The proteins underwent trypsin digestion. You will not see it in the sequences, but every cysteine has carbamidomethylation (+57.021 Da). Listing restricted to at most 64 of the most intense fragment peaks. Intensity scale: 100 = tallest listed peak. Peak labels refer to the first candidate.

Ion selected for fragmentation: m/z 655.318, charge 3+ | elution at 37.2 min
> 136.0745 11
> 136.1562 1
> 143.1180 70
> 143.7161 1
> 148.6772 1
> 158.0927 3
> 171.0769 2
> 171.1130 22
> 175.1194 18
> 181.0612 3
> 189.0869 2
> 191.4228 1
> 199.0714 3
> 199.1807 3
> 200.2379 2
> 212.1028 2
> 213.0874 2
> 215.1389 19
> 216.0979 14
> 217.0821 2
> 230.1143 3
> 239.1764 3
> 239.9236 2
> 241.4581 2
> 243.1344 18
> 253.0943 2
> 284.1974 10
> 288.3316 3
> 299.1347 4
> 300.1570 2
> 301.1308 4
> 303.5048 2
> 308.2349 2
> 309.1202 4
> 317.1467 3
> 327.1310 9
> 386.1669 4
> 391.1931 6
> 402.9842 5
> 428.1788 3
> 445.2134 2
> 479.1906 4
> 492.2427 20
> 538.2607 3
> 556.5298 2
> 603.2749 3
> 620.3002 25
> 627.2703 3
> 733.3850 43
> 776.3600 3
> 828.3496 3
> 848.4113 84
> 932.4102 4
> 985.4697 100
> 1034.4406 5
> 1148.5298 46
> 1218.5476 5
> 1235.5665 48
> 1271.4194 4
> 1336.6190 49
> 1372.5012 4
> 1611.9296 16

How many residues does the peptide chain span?
17 amino acid residues.

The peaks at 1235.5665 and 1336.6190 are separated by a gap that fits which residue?
Peak-to-peak difference 101.0525; matches threonine (T), residue mass 101.0477.

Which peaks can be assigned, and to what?
175.1194 → y1
391.1931 → y3
492.2427 → y4
620.3002 → y5
733.3850 → y6
848.4113 → y7
985.4697 → y8
1148.5298 → y9
1235.5665 → y10
1336.6190 → y11
776.3600 → y13++
171.1130 → b2
284.1974 → b3
158.0927 → y1-NH3
603.2749 → y5-NH3
1218.5476 → y10-NH3
143.1180 → a2
171.0769 → int(TS-H2O)
189.0869 → int(TS)
199.0714 → int(ES-H2O)
212.1028 → int(QT-H2O)
215.1389 → int(IE-CO)
216.0979 → int(SQ)
217.0821 → int(ES)
230.1143 → int(QT)
243.1344 → int(IE)
253.0943 → int(HD)
299.1347 → int(SQT-H2O)
301.1308 → int(YH)
317.1467 → int(SQT)
136.0745 → imm. Y

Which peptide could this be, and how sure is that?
{"GLIESQTSYHDIQTSER": "99%"}